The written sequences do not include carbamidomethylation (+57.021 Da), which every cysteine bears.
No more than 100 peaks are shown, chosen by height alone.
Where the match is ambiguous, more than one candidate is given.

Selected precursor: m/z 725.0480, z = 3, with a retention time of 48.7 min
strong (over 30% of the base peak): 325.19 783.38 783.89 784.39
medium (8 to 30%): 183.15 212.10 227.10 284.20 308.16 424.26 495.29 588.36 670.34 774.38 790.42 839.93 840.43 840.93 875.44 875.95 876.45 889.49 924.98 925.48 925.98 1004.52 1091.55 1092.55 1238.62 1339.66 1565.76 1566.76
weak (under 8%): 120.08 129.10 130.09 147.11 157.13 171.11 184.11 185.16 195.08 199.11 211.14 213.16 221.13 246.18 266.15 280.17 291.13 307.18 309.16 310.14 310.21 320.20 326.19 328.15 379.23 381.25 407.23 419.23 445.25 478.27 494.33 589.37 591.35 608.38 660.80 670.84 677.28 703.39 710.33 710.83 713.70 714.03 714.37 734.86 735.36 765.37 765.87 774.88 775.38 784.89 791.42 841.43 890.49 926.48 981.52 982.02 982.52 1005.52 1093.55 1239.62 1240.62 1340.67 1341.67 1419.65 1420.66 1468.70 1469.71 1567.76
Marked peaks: 147.11 y(1)+; 246.18 y(2)+; 588.36 y(4)+; 703.39 y(5)+; 790.42 y(6)+; 889.49 y(7)+; 445.25 y(7)++; 1004.52 y(8)+; 1091.55 y(9)+; 1238.62 y(10)+; 1339.66 y(11)+; 670.34 y(11)++; 1468.70 y(12)+; 734.86 y(12)++; 1565.76 y(13)+; 783.38 y(13)++; 839.93 y(14)++; 875.44 y(15)++; 924.98 y(16)++; 981.52 y(17)++; 212.10 b(2)+; 325.19 b(3)+; 424.26 b(4)+; 495.29 b(5)+; 608.38 b(6)+; 129.10 y(1)-H2O+; 130.09 y(1)-NH3+; 774.38 y(13)-H2O++; 195.08 b(2)-NH3+; 307.18 b(3)-H2O+; 308.16 b(3)-NH3+; 407.23 b(4)-NH3+; 478.27 b(5)-NH3+; 591.35 b(6)-NH3+; 184.11 a(2)+; 171.11 VA internal; 183.15 PI-CO internal; 185.16 IV-CO internal; 199.11 PE-CO internal; 211.14 PI internal; 213.16 IV internal; 227.10 PE internal; 284.20 IVA internal; 310.14 PET-H2O internal; 310.21 PIV internal; 328.15 PET internal; 381.25 PIVA internal; 494.33 PIVAL internal; 677.28 PETFSD internal; 120.08 F immonium; 309.16 b(3)-NH3+ M+1; 326.19 b(3)+ M+1; 589.37 y(4)+ M+1; 670.84 y(11)++ M+1; 735.36 y(12)++ M+1; 774.88 y(13)-H2O++ M+1; 775.38 y(13)-H2O++ M+2; 783.89 y(13)++ M+1; 784.39 y(13)++ M+2; 784.89 y(13)++ M+3; 791.42 y(6)+ M+1; 840.43 y(14)++ M+1; 840.93 y(14)++ M+2; 841.43 y(14)++ M+3; 875.95 y(15)++ M+1; 876.45 y(15)++ M+2; 890.49 y(7)+ M+1; 925.48 y(16)++ M+1; 925.98 y(16)++ M+2; 926.48 y(16)++ M+3; 982.02 y(17)++ M+1; 982.52 y(17)++ M+2; 1005.52 y(8)+ M+1; 1092.55 y(9)+ M+1; 1093.55 y(9)+ M+2; 1239.62 y(10)+ M+1; 1240.62 y(10)+ M+2; 1340.67 y(11)+ M+1; 1341.67 y(11)+ M+2; 1469.71 y(12)+ M+1; 1566.76 y(13)+ M+1; 1567.76 y(13)+ M+2
Putative peptide: NPIVALPETFSDVSDRWVK
Posterior probability: 99%
Mods: none
Chemical formula: C99H153N25O30
Theoretical neutral mass: 2172.1215 Da
Precursor error: +0.3 ppm
Bond coverage: 16 of 18

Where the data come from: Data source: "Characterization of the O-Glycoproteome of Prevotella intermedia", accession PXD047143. Organism(s): Prevotella intermedia ATCC 25611 = DSM 20706. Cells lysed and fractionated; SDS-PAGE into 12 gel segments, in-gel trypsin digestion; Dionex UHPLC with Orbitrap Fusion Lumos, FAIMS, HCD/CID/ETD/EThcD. Experimental condition: strain: ATCC 25611. Proteolysis: trypsin. The spectra were recorded on Orbitrap Fusion Lumos.